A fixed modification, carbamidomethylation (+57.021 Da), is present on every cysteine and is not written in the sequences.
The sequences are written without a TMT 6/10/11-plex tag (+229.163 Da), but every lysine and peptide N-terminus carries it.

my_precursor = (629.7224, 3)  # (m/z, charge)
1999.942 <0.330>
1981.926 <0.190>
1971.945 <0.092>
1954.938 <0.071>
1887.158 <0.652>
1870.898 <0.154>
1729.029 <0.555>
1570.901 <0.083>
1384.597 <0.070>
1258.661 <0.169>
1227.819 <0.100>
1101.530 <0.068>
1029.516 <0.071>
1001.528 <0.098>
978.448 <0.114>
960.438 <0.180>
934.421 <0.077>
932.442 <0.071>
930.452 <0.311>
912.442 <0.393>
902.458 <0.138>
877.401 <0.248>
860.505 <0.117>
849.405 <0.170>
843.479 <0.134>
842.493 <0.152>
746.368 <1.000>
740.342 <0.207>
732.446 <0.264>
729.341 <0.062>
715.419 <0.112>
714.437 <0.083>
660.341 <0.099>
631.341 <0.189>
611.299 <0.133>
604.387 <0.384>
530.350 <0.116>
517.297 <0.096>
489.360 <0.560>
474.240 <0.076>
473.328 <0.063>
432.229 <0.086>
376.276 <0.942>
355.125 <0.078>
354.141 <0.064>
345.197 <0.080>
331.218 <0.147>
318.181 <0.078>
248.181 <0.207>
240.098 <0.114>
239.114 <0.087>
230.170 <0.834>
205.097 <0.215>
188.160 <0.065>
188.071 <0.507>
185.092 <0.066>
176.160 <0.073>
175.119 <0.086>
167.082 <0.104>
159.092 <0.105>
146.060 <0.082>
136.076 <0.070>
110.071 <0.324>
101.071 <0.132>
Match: SDIDLNLKGPK (0.65); or something else (0.35)
Identified fragments: y1 376.28 | y2 473.33 | y3 530.35 | y7 1227.82 | b2 432.23 | b4 660.34 | precursor 1887.16 | intact tag 230.17

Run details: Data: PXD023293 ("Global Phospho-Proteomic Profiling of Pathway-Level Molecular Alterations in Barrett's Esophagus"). Sampled organism(s): Homo sapiens. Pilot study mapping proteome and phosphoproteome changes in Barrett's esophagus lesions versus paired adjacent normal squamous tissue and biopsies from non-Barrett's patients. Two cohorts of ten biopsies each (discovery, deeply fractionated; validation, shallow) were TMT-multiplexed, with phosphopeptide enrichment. Recorded for this sample: material: esophageal biopsy; multiplexed: Barrett's esophagus, paired adjacent normal and non-Barrett's control biopsies. For digestion, trypsin was used. Note that the instrument was Q Exactive HF-X. Peaks come from MaxQuant's processed lists, in which most multiply charged fragments are given as 1+.